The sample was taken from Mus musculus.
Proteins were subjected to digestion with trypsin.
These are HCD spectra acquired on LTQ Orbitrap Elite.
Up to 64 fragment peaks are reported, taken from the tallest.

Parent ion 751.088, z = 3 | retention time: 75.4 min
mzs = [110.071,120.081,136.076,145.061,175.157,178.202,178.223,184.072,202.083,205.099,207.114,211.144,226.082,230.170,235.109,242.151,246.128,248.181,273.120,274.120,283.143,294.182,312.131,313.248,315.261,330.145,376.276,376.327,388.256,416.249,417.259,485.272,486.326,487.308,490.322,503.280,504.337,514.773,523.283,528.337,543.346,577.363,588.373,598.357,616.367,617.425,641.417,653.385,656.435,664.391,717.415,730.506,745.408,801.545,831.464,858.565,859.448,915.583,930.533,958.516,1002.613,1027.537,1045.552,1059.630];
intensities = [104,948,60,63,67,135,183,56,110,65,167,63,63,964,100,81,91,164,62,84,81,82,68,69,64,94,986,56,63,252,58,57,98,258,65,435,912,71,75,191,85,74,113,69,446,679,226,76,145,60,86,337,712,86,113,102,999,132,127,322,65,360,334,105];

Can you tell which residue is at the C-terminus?
K = lysine.

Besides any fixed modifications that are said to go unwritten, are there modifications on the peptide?
Yes, it carries a TMT 6/10/11-plex tag on the N-terminus and a TMT 6/10/11-plex tag on K17.

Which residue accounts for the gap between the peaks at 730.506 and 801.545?
Peak-to-peak difference 71.039; matches alanine (A), residue mass 71.037.

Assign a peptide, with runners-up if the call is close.
[TMT6plex]-WSIENVSFGSGGALLQK[TMT6plex]
Assignment confidence: 99%
Lower-ranked matches: none

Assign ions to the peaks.
376.276  y1
504.337  y2
617.425  y3
730.506  y4
801.545  y5
858.565  y6
915.583  y7
1002.613  y8
1059.630  y9
416.249  b1
503.280  b2
616.367  b3
745.408  b4
859.448  b5
958.516  b6
1045.552  b7
486.326  y2-H2O
487.308  y2-NH3
485.272  b2-H2O
598.357  b3-H2O
1027.537  b7-H2O
388.256  a1
588.373  a3
717.415  a4
145.061  int GS
184.072  int GSG-H2O
202.083  int GSG
205.099  int FG
207.114  int SF-CO
235.109  int SF
242.151  int LQ
273.120  int SGGA
120.081  immonium F
230.170  cleaved tag